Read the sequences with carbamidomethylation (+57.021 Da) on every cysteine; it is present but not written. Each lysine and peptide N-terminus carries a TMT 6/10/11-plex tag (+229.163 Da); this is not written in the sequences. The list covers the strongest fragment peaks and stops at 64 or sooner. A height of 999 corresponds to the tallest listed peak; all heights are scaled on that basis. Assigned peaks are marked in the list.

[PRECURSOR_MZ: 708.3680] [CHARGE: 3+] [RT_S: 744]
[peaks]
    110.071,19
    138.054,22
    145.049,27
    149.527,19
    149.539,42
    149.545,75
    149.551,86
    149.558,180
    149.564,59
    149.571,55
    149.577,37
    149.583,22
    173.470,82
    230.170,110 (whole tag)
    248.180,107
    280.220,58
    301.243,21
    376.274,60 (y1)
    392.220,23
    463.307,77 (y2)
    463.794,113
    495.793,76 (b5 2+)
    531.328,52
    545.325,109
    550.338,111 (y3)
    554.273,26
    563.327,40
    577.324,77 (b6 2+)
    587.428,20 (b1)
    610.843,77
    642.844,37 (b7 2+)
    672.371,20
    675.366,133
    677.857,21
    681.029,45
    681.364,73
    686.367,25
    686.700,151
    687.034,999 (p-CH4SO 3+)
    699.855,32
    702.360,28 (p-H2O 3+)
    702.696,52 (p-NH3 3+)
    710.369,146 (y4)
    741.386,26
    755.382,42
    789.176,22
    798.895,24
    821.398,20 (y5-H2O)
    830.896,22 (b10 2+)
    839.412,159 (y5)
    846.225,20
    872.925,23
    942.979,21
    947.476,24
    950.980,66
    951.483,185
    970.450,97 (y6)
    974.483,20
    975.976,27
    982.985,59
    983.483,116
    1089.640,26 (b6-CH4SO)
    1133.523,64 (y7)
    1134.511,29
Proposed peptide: KM[Oxidation]GAQYMECSSK
Chance of being right: 99%
Also possible: none
Modified residues: oxidation on M2
Calculated mass: 2122.0830 Da
Share of listed intensity explained: 46%
Protein match: Uncharacterized protein (CTHT_0006440, G0RYE8)
Protein positions: 218-229
Protein's organism: Chaetomium thermophilum
Neutral mass: 2122.082 Da
Order taken from the database: M2-Q5

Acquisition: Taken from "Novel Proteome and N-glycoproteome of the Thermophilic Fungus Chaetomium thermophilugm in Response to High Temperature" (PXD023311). The sample originates from Thermochaetoides thermophila. Experimental condition: strain: CGMCC 3.17990; material: mycelium; medium: CCM medium; time: 3 days growth; temperature: 30, 50 and 55 °C mixed in one TMT set; fraction: 11. Proteins were digested with trypsin. The instrument in this experiment was Q Exactive Plus; ions were fragmented by HCD.